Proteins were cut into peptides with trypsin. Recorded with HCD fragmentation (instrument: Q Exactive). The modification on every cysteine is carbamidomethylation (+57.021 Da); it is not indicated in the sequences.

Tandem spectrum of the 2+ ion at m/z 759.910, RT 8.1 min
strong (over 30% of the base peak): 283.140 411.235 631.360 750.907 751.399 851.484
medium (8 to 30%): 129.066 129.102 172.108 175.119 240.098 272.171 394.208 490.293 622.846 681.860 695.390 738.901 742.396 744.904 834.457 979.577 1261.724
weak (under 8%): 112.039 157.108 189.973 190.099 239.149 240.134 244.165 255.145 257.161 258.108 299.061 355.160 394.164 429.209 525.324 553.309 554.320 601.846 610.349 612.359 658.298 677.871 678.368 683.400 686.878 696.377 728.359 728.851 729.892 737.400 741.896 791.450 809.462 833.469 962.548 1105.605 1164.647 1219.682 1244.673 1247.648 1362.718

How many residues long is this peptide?
14 residues long.

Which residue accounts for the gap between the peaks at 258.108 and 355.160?
Observed 97.052, residue mass 97.053, matched to proline (P).

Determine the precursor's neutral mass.
1517.805 Da, the result of (m/z minus 1.00728) times 2.

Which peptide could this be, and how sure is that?
1) (ac)-SQPGQKPAASPRPR | almost certain, 99%

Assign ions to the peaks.
175.119 y_1, 272.171 y_2, 525.324 y_4, 612.359 y_5, 683.400 y_6, 851.484 y_8, 979.577 y_9, 490.293 y_9^2, 554.320 y_10^2, 1164.647 y_11, 1261.724 y_12, 631.360 y_12^2, 695.390 y_13^2, 258.108 b_2, 355.160 b_3, 1247.648 b_12, 157.108 y_1-H2O, 255.145 y_2-NH3, 737.400 y_7-NH3, 833.469 y_8-H2O, 834.457 y_8-NH3, 962.548 y_9-NH3, 1244.673 y_12-NH3, 622.846 y_12-NH3^2, 686.878 y_13-NH3^2, 240.098 b_2-H2O, 750.907 precursor-H2O^2, 751.399 precursor-NH3^2, 240.134 int PAA, 257.161 int QK, 283.140 int QPG, 411.235 int PGQK